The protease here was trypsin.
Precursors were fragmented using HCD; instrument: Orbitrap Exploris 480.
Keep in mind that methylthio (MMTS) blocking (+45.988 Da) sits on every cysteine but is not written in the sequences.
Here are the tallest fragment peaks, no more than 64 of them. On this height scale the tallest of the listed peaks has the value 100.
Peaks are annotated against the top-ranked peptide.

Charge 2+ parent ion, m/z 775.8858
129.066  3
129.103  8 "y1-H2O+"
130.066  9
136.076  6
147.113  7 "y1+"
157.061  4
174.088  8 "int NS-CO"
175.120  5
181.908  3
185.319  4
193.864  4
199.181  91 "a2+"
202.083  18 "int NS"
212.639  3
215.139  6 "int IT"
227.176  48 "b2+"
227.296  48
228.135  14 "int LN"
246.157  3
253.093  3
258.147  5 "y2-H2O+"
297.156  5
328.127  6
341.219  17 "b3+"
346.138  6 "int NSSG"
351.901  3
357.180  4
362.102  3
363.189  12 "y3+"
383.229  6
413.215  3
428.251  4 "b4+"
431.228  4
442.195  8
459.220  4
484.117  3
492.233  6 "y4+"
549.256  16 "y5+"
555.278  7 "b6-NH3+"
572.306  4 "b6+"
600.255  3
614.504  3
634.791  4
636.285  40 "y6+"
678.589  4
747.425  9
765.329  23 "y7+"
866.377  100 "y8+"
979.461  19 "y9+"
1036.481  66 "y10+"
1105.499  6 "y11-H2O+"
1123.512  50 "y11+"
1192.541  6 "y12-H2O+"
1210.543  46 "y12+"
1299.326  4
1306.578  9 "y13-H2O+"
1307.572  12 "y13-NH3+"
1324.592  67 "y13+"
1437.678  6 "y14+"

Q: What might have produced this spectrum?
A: LLNSSGITESGESEK - 90%

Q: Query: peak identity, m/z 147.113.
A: What appears at m/z 147.113 is y1+, namely the last residue (K), charge 1+.